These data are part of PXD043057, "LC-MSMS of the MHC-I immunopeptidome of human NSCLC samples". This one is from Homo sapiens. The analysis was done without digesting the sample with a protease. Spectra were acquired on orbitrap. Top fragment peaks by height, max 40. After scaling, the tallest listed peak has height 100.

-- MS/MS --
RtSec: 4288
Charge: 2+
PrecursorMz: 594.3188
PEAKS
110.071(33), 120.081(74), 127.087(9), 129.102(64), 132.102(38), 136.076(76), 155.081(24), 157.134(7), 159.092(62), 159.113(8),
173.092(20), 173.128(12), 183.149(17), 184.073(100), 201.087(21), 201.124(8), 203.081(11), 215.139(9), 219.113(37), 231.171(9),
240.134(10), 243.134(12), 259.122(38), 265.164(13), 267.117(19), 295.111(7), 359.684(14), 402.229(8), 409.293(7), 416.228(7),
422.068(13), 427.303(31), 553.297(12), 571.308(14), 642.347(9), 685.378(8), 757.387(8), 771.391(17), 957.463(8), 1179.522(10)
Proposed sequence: AEEKLAEWVL
Estimated confidence: 0.99
Intensity explained: 23%; Species: Homo sapiens; Measured neutral mass: 1186.623 Da
Annotation: 132.102 = y_1, 231.171 = y_2, 201.087 = b_2, 571.308 = b_5, 642.347 = b_6, 771.391 = b_7, 957.463 = b_8, 553.297 = b_5-H2O, 173.092 = a_2, 159.092 = imm W